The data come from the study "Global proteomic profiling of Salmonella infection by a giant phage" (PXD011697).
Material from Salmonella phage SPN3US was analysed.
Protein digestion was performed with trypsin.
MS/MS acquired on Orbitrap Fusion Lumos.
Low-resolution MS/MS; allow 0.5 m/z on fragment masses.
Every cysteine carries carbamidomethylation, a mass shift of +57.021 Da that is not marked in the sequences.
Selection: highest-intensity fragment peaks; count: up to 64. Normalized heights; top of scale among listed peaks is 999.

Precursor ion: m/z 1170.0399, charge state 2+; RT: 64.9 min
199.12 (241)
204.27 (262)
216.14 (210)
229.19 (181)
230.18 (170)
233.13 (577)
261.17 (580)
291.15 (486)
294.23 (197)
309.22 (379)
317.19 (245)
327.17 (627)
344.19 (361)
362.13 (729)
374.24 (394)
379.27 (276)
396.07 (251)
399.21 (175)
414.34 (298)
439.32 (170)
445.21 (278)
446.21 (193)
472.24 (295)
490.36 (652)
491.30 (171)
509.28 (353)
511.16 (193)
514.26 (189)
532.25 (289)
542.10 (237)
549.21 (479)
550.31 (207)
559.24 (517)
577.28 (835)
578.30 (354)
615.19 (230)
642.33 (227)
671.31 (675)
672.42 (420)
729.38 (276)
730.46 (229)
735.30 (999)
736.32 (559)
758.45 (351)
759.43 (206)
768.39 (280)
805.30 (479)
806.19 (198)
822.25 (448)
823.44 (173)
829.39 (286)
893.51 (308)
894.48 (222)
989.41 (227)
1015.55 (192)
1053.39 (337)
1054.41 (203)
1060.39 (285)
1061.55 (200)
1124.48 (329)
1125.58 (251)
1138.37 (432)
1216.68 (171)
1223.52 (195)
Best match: YPTQSPMPLTVACASPEM[+15.9949]ASGK 99%
Modifications: oxidation on M18
Formula: C99H159N25O34S3
Theoretical neutral mass: 2338.0643 Da
Backbone bonds with an ion: 15 of 21
Precursor neutral mass: 2338.065 Da
Order not fixed by the main ion series: Y1-P2, P6-M7, P8-L9, P16-E17, M18-A19, G21-K22
Fragment assignments:
204.27  y2
291.15  y3
509.28  y5
735.30  y7
822.25  y8
893.51  y9
1053.39  y10
1124.48  y11
1223.52  y12
989.41  y19 2+
261.17  b2
490.36  b4
577.28  b5
805.30  b7
1015.55  b9
344.19  b3-H2O
472.24  b4-H2O
559.24  b5-H2O
233.13  a2
549.21  a5
362.13  b3 or y4
491.30  b4 13C
578.30  b5 13C
736.32  y7 13C
806.19  b7 13C
823.44  y8 13C
894.48  y9 13C
1054.41  y10 13C
1125.58  y11 13C